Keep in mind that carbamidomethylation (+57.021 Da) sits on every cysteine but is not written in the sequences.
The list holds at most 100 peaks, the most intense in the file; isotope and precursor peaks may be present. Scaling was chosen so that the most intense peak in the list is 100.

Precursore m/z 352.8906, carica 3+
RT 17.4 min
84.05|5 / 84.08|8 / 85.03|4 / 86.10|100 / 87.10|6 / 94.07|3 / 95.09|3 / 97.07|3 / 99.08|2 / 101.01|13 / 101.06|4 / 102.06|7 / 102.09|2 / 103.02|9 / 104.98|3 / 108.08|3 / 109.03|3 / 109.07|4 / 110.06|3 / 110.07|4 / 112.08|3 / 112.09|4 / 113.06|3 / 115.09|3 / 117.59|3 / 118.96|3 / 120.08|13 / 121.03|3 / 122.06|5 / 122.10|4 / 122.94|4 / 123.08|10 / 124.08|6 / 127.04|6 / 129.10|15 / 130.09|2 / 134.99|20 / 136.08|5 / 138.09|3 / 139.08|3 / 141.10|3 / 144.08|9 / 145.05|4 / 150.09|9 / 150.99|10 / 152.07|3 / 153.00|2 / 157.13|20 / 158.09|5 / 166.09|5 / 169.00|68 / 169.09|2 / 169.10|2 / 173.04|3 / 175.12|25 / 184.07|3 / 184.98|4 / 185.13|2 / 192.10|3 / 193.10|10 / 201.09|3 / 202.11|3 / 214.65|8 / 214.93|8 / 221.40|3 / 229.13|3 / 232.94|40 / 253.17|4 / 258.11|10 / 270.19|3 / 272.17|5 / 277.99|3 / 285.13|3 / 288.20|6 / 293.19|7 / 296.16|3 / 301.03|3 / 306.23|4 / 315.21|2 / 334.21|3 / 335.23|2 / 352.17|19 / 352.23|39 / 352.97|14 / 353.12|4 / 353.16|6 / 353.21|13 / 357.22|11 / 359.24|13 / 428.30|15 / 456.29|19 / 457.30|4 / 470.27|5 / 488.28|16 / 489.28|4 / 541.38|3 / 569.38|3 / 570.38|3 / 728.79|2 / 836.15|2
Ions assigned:
175.12 y1 +R
288.20 y2 +L
359.24 y3 +A
488.28 y4 +E
270.19 b2 +IR
357.22 b3 +S
456.29 b4 +V
569.38 b5 +I
158.09 y1-NH3
470.27 y4-H2O
253.17 b2-NH3
428.30 a4
541.38 a5
84.05 imm. E-H2O
86.10 imm. L/I
102.06 imm. E
112.09 imm. R-NH3
87.10 imm. L/I isotope
457.30 b4 isotope
489.28 y4 isotope
Sequence: IRSVIEALR
Probability: 99%
Lower-ranked matches: none
Modifications: none | Calculated monoisotopic mass: 1055.6451 Da | Intensity explained: 31% | Bonds covered: 7 of 8 | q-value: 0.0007 | From protein: Putative Vitamin B12 transporter BtuB (NITMOv2_1830, A0A0K2GBC1) | Protein positions: 75-83 | Neutral mass: 1055.650 Da | Stretches of unproven order: I1-R2

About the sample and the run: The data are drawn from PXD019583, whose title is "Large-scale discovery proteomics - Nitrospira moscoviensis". Sample from Nitrospira moscoviensis. The sample: strain: M-1; genome: NZ_CP011801.1; material: cells; medium: NOB mineral salts medium with nitrite; setting: membrane bioreactor, steady state; extract: membrane protein fraction (DDM solubilised). Digest: trypsin. Mass spectrometer: Q Exactive.